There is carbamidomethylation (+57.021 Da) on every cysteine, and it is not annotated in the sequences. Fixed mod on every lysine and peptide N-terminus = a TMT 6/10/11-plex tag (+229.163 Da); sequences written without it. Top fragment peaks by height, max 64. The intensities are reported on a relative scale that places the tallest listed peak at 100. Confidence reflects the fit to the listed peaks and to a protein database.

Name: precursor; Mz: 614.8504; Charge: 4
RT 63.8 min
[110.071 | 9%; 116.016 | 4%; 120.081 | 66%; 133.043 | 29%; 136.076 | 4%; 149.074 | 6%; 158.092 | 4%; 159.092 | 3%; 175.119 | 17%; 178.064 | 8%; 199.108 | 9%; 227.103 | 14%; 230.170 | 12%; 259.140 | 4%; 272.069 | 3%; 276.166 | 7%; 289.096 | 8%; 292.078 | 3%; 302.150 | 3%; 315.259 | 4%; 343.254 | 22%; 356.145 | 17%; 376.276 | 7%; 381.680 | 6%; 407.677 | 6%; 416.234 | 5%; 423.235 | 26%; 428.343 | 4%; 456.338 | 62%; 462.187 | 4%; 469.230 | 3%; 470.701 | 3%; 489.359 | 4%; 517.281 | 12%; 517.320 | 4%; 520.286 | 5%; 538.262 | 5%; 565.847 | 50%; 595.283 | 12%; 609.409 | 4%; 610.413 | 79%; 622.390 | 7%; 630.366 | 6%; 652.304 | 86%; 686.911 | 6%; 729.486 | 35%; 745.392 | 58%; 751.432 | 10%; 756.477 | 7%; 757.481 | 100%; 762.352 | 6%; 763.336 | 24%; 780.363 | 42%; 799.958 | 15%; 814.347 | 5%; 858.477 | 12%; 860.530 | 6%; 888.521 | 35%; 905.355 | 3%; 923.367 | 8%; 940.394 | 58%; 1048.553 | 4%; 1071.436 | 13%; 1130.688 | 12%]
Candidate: ADTLDLPEELPGVKPFTR
P(correct): 99%
Could also be: nothing close
Mods: only the fixed ones
Theoretical neutral mass: 2455.3728 Da
Cleavages seen: 14 of 17
Protein: Methylmalonyl-CoA mutase, mitochondrial (Mmut, P16332)
Position in protein: 74-91
Protein's organism: Mus musculus
Measured neutral mass: 2455.372 Da
Residues the ladder does not order: A1-D2, G12-K14
Matched peaks: 120.081 [immonium F], 745.392 [b5], 565.847 [y8^2], 423.235 [y3], 175.119 [y1], 356.145 [int PEE], 799.958 [y12^2], 858.477 [b6], 517.281 [b3], 1130.688 [y8], 230.170 [whole tag], 751.432 [y11^2], 622.390 [y9^2], 276.166 [y2], 686.911 [y10^2], 630.366 [b4], 416.234 [b2], 520.286 [y4], 158.092 [y1-NH3], 259.140 [y2-NH3], 517.320 [y7^2], 469.230 [int LPEE]

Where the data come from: The biological source of the sample is Mus musculus. Tissue-resolved proteome and N-glycoproteome atlas of adult male and female C57BL/6N mice across many tissues. Each tissue was analysed as a TMT 11-plex set of five males and five females plus a pooled reference. Protease for the digest: trypsin. The mass spectrometer used was Orbitrap Exploris 240, with HCD as the fragmentation method.